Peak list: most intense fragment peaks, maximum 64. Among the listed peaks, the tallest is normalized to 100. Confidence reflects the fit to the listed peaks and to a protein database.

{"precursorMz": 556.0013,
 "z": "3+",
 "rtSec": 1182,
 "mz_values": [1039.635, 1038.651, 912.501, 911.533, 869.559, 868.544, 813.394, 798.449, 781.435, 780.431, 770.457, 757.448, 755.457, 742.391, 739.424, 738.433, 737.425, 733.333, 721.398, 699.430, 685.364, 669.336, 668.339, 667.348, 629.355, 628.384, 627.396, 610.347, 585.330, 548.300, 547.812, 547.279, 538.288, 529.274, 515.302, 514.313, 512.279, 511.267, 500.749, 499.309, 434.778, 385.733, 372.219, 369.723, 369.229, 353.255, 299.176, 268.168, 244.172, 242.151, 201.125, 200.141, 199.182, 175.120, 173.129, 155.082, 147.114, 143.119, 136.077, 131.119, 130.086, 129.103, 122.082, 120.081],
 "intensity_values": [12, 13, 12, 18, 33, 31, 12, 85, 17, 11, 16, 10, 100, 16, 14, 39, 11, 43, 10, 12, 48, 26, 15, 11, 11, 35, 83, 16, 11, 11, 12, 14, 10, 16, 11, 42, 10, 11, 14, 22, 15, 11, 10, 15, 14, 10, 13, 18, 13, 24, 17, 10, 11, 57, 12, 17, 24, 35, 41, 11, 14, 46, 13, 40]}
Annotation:
y1-H2O	129.103
y1-NH3	130.086
y1	147.114
internal TV-CO	173.129
b2	200.141
internal TV	201.125
internal IQ	242.151
y6-NH3²⁺	369.723
y7²⁺	434.778
b5-H2O	511.267
y4	514.313
b5	529.274
y5	627.396
b7-H2O	667.348
b7-NH3	668.339
b7	685.364
y6-NH3	738.433
y6	755.457
a8	770.457
b8-H2O	780.431
b8-NH3	781.435
b8	798.449
y7	868.544
b9	911.533
y9	1038.651
Peptide: GK[Methyl]NNTVGLIQLNRPK, probability 0.85
Theoretical neutral mass: 1664.9686 Da
Precursor mass error: +8.1 ppm
Intensity explained: 51%
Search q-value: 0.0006
Organism: Homo sapiens

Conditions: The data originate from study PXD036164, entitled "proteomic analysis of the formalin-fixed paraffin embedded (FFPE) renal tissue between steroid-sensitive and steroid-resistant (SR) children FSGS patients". Sample from Homo sapiens. The sample: material: kidney biopsy, formalin-fixed paraffin-embedded; clinical group: focal segmental glomerulosclerosis (children). The proteins had been digested by trypsin. Mass spectrometer: Q Exactive HF. Fragmentation method: HCD.